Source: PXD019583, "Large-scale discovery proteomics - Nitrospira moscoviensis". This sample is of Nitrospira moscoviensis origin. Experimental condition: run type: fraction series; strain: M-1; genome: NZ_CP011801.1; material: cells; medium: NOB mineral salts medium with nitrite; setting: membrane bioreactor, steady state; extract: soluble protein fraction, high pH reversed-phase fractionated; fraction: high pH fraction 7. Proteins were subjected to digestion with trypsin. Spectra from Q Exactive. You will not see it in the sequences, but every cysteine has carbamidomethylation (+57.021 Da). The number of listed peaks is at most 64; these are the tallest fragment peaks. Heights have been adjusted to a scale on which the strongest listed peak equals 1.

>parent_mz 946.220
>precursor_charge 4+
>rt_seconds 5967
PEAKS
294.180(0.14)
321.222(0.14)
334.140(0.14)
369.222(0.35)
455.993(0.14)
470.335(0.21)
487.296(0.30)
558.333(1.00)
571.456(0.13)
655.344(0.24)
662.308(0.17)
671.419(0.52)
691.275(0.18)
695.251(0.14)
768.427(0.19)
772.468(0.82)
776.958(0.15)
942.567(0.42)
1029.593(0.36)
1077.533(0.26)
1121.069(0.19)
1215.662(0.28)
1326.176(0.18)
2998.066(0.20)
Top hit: ISDNMFLGANNAFSSEPGKGTDVLTGESGLTIAQIAR
Estimated confidence: 60%
Peak assignments: 487.296 y4; 558.333 y5; 671.419 y6; 691.275 b6-NH3; 772.468 y7; 942.567 y9; 1029.593 y10; 1215.662 y12